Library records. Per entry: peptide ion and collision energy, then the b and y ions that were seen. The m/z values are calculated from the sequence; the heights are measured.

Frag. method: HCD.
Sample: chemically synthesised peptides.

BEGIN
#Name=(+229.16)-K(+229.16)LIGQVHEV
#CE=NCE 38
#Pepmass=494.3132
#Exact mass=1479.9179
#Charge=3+
n	mz	Intensity [%]	assignment
1	118.086	1	y1
2	294.218	2	b1++
3	350.760	4	b2++
4	384.188	6	y3
5	407.302	6	b3++
6	435.812	12	b4++
7	499.842	100	b5++
8	549.376	55	b6++
9	587.428	1	b1
10	617.905	2	b7++
11	870.618	1	b4
12	998.676	4	b5
13	1097.745	2	b6
END

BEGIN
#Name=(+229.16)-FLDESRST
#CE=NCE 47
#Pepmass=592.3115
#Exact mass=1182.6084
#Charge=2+
n	mz	Intensity [%]	assignment
1	120.066	14	y1
2	207.098	8	y2
3	363.199	6	y3
4	377.239	54	b1
5	450.231	22	y4
6	490.323	22	b2
7	579.273	36	y5
8	605.350	100	b3
9	694.300	3	y6
10	734.392	22	b4
11	807.384	6	y7
12	821.424	9	b5
END

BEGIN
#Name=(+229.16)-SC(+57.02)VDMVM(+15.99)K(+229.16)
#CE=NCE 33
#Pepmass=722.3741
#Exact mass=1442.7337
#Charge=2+
n	mz	Intensity [%]	assignment
1	317.202	21	b1
2	376.276	32	y1
3	477.233	23	b2
4	523.311	9	y2
5	576.301	15	b3
6	622.380	2	y3
7	691.328	100	b4
8	753.420	21	y4
9	822.369	35	b5
10	868.447	8	y5
11	921.437	41	b6
12	967.515	3	y6
13	1068.473	5	b7
14	1127.546	7	y7
END

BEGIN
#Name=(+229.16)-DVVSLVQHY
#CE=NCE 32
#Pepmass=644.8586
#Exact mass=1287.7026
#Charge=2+
n	mz	Intensity [%]	assignment
1	182.081	1	y1
2	319.140	61	y2
3	345.197	7	b1
4	444.266	12	b2
5	447.199	6	y3
6	543.334	22	b3
7	546.267	2	y4
8	554.322	15	b8++
9	630.366	44	b4
10	743.450	89	b5
11	746.383	2	y6
12	842.518	95	b6
13	845.452	1	y7
14	970.577	100	b7
END

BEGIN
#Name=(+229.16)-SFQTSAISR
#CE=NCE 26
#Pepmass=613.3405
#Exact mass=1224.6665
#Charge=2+
n	mz	Intensity [%]	assignment
1	175.119	100	y1
2	262.151	14	y2
3	317.202	48	b1
4	375.235	5	y3
5	381.709	30	y7++
6	446.272	8	y4
7	464.271	19	b2
8	533.304	14	y5
9	592.329	39	b3
END

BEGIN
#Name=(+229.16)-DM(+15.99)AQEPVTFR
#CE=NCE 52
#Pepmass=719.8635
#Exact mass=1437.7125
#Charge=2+
n	mz	Intensity [%]	assignment
1	175.119	99	y1
2	322.187	32	y2
3	345.197	100	b1
4	423.235	10	y3
5	492.233	12	b2
6	522.303	2	y4
7	563.270	6	b3
8	619.356	44	y5
9	691.328	4	b4
10	748.399	2	y6
11	820.371	2	b5
12	876.457	2	y7
13	947.495	5	y8
END

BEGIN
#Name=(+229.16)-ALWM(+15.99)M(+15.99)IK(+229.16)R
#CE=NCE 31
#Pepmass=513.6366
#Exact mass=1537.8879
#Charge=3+
n	mz	Intensity [%]	assignment
1	175.119	100	y1
2	266.692	15	y2++
3	301.207	52	b1
4	323.234	35	y3++
5	396.752	10	y4++
6	414.291	76	b2
7	563.309	8	y6++
8	600.371	73	b3
9	619.851	13	y7++
10	682.895	32	b7++
11	747.406	31	b4
12	894.442	10	b5
END

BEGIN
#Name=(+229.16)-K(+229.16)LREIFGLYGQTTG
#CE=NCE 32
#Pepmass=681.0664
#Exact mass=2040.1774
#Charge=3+
n	mz	Intensity [%]	assignment
1	177.087	37	y2
2	278.135	12	y3
3	294.218	2	b1++
4	350.760	1	b2++
5	406.193	1	y4
6	428.810	2	b3++
7	493.332	5	b4++
8	549.874	4	b5++
9	587.428	2	b1
10	623.408	8	b6++
11	651.919	36	b7++
12	708.461	100	b8++
13	789.992	66	b9++
14	818.503	80	b10++
15	882.532	79	b11++
16	933.056	13	b12++
17	1415.914	1	b8
18	1635.999	1	b10
END

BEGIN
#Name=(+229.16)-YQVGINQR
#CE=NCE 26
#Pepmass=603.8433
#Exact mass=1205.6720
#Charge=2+
n	mz	Intensity [%]	assignment
1	175.119	53	y1
2	303.178	18	y2
3	393.234	72	b1
4	521.292	78	b2
5	587.326	84	y5
6	620.361	57	b3
7	677.382	69	b4
8	686.394	44	y6
9	790.466	100	b5
10	814.453	93	y7
11	904.509	70	b6
12	1032.568	60	b7
END